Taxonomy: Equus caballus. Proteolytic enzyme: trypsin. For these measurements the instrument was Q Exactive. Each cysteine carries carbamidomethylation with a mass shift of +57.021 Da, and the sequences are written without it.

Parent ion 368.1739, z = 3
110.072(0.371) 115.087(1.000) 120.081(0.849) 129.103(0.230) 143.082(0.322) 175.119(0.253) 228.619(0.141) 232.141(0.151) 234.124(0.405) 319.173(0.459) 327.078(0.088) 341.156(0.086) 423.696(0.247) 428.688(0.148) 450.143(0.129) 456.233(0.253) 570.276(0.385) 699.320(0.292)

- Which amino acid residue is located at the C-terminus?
  R (arginine).

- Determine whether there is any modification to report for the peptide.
  No modification to report.

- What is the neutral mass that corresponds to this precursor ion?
  The neutral mass is 1101.500 Da, from (m/z − 1.00728) × 3.

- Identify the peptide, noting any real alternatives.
  AANFENHSGR, confident

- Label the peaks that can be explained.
  a2 (115.087), immonium F (120.081), y3 (319.173), y5 (570.276), immonium H (110.072), b2 (143.082), y6 (699.320), y4 (456.233), y1 (175.119), y7(2+) (423.696), y2 (232.141), y4(2+) (228.619), y6-H2O(2+) (341.156)